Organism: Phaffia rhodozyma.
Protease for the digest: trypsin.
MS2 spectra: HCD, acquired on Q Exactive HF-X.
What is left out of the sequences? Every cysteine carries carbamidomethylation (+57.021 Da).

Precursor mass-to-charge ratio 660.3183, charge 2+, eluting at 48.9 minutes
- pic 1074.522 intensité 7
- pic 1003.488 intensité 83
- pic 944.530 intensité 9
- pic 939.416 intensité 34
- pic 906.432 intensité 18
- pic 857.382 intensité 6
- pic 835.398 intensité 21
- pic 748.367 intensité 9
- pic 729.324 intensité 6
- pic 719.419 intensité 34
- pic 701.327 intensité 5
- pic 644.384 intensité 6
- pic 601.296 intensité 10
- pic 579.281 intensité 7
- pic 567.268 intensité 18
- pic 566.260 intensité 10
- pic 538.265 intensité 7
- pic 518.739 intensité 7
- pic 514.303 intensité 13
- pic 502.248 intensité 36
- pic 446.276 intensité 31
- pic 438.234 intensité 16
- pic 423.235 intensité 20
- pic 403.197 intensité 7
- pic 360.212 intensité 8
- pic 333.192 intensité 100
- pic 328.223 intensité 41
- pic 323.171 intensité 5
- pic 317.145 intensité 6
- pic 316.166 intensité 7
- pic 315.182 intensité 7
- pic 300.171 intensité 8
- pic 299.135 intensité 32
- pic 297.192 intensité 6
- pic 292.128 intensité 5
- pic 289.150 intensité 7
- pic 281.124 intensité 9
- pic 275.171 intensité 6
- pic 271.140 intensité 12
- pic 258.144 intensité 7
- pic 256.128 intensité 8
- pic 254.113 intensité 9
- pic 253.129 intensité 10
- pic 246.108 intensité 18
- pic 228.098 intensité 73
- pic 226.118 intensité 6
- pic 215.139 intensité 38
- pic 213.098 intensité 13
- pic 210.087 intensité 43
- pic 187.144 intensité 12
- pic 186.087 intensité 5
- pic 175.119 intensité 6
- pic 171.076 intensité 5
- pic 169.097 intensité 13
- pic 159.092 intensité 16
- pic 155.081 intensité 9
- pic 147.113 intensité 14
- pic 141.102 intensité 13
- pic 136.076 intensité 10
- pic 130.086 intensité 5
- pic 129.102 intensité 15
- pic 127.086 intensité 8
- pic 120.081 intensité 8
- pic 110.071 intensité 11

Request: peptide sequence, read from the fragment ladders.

Given a precursor m/z of 660.3183 and a charge of 2+, the neutral mass equals 1318.622 Da.

From the C-terminus, the y series, with water plus one proton (19.018) as its origin:
y1 147.113: +128.095 = K
y2 275.171: +128.058 = Q
y3 438.234: +163.063 = Y
y4 601.296: +163.062 = Y
y5 748.367: +147.071 = F
y6 835.398: +87.031 = S
y7 906.432: +71.034 = A
y8 1003.488: +97.056 = P
y9 1074.522: +71.034 = A
Step from the final y ion to the whole peptide (MH+): 245.11 = an unread stretch

The b series goes from the N-terminus, and its starting value is a proton (1.007):
b ion 246.108: +245.101 = possibly M + N (order not shown)
b ion 317.145: +71.037 = A

Result: <245.101>APASFYYQK, incomplete where a mass is shown.

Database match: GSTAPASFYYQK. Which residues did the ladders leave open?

GST weighs 245.101, for the gap of 245.101.
Total: 1318.619 Da calculated, 1318.622 Da from the precursor.

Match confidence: 99%
Fragment annotation:
mz,ion
147.11,y1
275.17,y2
438.23,y3
601.30,y4
748.37,y5
835.40,y6
906.43,y7
1003.49,y8
502.25,y8^2
1074.52,y9
246.11,b3
317.15,b4
129.10,y1-18
130.09,y1-17
258.14,y2-17
579.28,y10-18^2
228.10,b3-18
299.14,b4-18
701.33,b8-18
289.15,a4
256.13,internal PAS
403.20,internal PASF
566.26,internal PASFY
729.32,internal PASFYY
120.08,immonium F
136.08,immonium Y